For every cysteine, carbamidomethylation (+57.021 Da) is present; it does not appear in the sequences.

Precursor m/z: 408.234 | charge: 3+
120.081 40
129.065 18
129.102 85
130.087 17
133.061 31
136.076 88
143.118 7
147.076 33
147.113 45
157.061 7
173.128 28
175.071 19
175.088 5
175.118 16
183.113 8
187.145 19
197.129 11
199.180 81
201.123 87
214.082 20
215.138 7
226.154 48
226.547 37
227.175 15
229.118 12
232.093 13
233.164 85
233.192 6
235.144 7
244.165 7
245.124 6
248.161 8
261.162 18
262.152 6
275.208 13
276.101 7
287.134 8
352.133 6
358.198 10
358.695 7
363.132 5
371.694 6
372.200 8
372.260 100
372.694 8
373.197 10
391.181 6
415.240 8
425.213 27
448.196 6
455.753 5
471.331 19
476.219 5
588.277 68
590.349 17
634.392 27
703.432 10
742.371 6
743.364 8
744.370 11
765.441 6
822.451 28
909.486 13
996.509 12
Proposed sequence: IISSGMYVPKK - secure, 99%
Modified residues: none
Formula: C56H95N13O15S
Calculated mass: 1221.6791 Da
Cleavages seen: 9 of 10
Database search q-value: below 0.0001
Observed mass: 1221.680 Da
Residues whose order the peaks leave open: none
Peak assignments:
- 129.10: y1-H2O
- 130.09: y1-NH3
- 136.08: Imm-Y
- 147.11: y1
- 199.18: a2
- 214.08: int. SSG-H2O
- 227.18: b2
- 232.09: int. SSG
- 275.21: y2
- 276.10: int. SGM
- 352.13: int. GMY
- 363.13: int. SSGM
- 372.26: y3
- 471.33: y4
- 634.39: y5
- 765.44: y6
- 822.45: y7
- 909.49: y8
- 996.51: y9

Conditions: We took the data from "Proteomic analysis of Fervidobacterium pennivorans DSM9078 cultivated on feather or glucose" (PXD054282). The sample derives from Fervidobacterium pennivorans DSM 9078. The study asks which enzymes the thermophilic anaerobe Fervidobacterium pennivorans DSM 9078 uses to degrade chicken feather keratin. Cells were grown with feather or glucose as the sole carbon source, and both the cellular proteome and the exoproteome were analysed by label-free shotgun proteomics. Conditions of this sample: strain: DSM 9078; genome: CP003260. Protease: trypsin. Recorded on Orbitrap Exploris 480.